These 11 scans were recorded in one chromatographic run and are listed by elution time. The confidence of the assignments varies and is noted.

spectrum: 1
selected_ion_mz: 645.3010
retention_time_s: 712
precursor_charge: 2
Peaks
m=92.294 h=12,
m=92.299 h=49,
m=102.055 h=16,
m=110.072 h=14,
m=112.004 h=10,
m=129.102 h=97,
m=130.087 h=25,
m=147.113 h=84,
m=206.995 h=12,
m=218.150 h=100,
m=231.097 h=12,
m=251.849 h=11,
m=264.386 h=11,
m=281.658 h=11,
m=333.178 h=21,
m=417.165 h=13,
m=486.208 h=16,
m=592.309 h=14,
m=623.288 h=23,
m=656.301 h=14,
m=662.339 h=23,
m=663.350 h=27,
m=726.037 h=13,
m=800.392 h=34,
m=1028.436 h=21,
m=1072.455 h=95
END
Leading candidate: TPGREDATEDAK (confidence 0.90)
Monoisotopic mass: 1288.5895 Da | Precursor mass error: -1.6 ppm
Assignments:
y1: 147.113
y2: 218.150
y3: 333.178
b6: 656.301
b10: 1072.455
y1-18: 129.102
y1-17: 130.087
int. TE: 231.097
int. EDAT: 417.165
Imm-E: 102.055

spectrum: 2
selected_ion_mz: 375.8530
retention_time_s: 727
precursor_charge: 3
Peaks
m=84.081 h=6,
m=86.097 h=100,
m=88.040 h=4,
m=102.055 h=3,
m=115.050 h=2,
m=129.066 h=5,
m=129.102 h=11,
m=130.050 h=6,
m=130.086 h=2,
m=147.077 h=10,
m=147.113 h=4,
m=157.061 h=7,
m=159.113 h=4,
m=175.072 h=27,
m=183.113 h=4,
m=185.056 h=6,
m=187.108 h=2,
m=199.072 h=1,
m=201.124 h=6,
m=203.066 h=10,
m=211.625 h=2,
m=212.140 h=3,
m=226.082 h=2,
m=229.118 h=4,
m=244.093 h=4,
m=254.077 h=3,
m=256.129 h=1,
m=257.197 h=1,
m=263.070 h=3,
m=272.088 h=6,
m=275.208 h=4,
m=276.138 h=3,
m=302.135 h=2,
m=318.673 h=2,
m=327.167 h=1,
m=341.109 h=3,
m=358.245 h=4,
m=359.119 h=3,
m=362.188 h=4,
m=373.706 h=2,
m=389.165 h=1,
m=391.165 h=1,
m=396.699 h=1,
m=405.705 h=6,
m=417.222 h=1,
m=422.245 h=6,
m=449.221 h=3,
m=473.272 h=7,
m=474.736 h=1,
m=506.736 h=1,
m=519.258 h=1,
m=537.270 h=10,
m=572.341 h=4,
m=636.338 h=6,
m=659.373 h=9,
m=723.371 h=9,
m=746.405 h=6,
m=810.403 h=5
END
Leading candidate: unidentified

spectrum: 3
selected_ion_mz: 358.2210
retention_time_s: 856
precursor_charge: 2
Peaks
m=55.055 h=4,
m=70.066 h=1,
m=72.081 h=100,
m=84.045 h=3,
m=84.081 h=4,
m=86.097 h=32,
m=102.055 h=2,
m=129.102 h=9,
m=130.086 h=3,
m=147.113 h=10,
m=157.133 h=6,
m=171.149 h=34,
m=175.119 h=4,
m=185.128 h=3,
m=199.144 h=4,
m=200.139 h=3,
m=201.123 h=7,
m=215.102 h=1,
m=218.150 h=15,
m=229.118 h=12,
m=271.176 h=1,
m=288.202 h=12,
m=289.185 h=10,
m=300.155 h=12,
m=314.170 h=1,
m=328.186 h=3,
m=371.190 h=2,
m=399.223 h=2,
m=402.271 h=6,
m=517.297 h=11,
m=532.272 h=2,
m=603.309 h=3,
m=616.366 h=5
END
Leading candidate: VVDLAAK (confidence 0.95)
Monoisotopic mass: 714.4276 Da | Precursor mass error: -0.2 ppm
Assignments:
y1: 147.113
y2: 218.150
y3: 289.185
y4: 402.271
y5: 517.297
y6: 616.366
b2: 199.144
b3: 314.170
y1-18: 129.102
y1-17: 130.086
y2-18: 200.139
y2-17: 201.123
y3-18: 271.176
a2: 171.149
int. LA-28: 157.133
int. LA: 185.128
int. VD: 215.102
int. DL: 229.118
int. DLA: 300.155
int. VDL: 328.186
int. DLAA: 371.190
int. VDLA: 399.223
Imm-V: 72.081
Imm-K-17: 84.081
Imm-L/I: 86.097

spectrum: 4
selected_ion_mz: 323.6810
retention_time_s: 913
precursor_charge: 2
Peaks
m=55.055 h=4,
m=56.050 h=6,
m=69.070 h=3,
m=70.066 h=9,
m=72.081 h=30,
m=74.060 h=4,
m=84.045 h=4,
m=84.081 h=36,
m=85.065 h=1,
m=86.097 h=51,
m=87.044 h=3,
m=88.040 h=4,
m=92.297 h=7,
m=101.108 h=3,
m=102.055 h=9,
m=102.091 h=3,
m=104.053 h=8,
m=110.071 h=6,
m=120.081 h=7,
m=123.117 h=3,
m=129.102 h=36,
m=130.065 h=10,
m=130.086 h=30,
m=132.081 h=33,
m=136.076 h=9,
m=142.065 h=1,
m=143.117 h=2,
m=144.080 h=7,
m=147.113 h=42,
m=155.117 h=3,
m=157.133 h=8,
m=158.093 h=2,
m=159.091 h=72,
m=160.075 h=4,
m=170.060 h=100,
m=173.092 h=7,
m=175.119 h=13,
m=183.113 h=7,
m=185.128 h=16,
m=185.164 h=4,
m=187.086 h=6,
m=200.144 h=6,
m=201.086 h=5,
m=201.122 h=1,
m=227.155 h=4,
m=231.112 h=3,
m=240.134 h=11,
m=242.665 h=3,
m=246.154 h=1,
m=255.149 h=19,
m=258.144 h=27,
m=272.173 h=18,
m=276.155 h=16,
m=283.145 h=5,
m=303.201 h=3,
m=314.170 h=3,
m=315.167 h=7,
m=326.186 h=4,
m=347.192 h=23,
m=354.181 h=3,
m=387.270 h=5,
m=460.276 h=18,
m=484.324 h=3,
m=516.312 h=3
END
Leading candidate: not identified

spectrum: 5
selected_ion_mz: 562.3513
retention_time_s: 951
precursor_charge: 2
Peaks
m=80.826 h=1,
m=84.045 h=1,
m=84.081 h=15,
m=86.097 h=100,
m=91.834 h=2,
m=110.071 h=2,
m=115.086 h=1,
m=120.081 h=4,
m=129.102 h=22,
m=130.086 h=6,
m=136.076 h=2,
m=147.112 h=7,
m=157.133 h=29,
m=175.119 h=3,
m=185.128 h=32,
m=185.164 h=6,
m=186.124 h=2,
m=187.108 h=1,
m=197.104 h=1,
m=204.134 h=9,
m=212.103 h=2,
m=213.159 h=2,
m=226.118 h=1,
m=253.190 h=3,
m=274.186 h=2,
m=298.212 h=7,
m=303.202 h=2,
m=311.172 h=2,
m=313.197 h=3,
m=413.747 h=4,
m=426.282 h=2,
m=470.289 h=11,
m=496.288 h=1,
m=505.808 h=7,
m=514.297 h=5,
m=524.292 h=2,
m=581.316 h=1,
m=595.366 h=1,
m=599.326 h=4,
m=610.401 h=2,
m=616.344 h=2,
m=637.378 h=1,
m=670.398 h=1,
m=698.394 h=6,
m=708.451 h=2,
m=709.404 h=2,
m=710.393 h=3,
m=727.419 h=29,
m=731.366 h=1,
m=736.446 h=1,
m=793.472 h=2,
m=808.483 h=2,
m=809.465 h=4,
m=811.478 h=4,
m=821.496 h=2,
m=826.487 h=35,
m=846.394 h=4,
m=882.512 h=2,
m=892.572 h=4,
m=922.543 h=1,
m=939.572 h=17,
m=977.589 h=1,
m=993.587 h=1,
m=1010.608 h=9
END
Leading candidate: LAIVGRPNVGK (confidence 0.99)
Monoisotopic mass: 1122.6873 Da | Precursor mass error: +0.6 ppm
Assignments:
y1: 147.112
y2: 204.134
y3: 303.202
y5: 514.297
y6: 670.398
y7: 727.419
y8: 826.487
y8^2: 413.747
y9: 939.572
y9^2: 470.289
y10: 1010.608
y10^2: 505.808
b2: 185.128
b3: 298.212
b6: 610.401
b8: 821.496
b10: 977.589
y1-18: 129.102
y1-17: 130.086
y2-18: 186.124
y2-17: 187.108
y7-17: 710.393
y8-17: 809.465
y9-17: 922.543
y10-17: 993.587
a2: 157.133
int. IV-28: 185.164
int. PN: 212.103
int. IV: 213.159
int. PNV: 311.172
int. VGR: 313.197
int. IVGR: 426.282
Imm-K-17: 84.081
Imm-L/I: 86.097

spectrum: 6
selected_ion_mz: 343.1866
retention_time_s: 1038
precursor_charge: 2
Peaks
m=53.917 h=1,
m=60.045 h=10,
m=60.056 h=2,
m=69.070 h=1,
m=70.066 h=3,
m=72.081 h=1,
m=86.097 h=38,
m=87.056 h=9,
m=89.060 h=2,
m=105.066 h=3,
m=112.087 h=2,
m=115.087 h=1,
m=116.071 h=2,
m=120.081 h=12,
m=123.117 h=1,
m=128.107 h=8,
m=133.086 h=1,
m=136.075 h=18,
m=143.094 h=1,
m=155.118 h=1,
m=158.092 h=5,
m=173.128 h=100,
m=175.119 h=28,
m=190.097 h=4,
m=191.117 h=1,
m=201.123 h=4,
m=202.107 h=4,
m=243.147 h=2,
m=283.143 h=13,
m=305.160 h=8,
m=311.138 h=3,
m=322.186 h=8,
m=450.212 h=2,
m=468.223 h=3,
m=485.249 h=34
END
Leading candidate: unassigned

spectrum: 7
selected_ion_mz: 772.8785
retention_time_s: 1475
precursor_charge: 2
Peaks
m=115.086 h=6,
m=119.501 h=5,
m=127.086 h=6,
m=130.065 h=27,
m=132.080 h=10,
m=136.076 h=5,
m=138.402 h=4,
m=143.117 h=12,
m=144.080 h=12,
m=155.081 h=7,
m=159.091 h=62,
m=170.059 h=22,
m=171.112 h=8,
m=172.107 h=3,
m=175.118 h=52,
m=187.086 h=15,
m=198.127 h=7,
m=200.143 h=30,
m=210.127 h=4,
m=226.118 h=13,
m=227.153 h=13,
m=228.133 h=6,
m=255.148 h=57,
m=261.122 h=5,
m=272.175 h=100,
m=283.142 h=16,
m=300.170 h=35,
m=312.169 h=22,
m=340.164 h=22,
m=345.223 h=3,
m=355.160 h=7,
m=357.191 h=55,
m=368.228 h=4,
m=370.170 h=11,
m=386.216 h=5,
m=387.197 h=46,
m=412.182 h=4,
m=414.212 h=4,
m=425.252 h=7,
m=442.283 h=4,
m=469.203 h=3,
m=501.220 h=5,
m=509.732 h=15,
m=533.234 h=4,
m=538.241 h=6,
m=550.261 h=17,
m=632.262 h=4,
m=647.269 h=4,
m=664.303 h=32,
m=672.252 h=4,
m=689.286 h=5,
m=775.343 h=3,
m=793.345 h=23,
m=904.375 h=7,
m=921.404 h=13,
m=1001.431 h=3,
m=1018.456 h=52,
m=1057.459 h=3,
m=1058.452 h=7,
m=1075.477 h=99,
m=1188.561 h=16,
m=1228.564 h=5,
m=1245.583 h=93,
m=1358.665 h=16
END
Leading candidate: unknown

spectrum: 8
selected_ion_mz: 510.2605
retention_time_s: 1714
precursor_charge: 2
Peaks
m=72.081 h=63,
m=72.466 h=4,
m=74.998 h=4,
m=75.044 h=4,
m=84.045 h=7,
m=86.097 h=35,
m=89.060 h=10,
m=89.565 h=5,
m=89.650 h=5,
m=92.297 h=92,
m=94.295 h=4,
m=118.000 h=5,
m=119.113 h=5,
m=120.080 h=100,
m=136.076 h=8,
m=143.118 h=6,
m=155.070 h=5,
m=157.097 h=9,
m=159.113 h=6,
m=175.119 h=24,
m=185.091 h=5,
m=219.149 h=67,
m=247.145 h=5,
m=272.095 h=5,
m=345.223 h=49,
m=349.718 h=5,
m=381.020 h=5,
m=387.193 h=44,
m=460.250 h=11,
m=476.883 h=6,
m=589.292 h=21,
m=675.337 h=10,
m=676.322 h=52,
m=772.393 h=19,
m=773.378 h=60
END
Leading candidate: no peptide assigned

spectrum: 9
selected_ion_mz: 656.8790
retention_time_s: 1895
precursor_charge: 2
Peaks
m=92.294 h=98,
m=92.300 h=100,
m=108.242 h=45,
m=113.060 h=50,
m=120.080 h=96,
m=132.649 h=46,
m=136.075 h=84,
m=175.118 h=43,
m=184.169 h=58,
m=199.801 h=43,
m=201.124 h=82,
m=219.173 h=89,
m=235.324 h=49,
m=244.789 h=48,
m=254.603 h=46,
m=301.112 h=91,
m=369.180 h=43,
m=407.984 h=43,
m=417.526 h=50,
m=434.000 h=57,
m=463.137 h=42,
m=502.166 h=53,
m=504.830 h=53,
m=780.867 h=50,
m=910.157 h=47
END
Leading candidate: unknown

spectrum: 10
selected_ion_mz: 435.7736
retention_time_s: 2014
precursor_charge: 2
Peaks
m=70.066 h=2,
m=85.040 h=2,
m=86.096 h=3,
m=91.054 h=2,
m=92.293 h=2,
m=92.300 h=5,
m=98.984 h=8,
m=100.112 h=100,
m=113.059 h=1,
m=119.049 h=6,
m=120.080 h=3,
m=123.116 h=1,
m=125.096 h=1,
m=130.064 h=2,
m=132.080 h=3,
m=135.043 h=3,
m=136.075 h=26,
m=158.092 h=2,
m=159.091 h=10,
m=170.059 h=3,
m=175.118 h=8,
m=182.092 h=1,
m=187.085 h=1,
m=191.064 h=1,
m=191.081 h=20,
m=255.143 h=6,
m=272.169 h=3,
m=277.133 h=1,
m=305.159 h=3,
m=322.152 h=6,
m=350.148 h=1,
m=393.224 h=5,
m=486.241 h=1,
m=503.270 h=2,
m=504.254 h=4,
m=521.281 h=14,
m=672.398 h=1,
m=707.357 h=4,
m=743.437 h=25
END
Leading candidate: no peptide assigned

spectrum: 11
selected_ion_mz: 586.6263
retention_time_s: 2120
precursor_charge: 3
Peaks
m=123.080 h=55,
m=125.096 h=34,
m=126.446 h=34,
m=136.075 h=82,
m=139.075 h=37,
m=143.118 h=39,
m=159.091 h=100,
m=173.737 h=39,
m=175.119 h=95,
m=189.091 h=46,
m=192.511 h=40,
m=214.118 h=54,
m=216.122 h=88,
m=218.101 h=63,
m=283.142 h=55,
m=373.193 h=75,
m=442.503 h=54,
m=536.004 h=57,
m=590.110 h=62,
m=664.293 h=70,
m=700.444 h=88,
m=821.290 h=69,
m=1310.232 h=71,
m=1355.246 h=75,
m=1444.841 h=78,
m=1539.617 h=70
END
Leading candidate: unassigned

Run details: The digesting enzyme was trypsin. Fragmentation was carried out by HCD.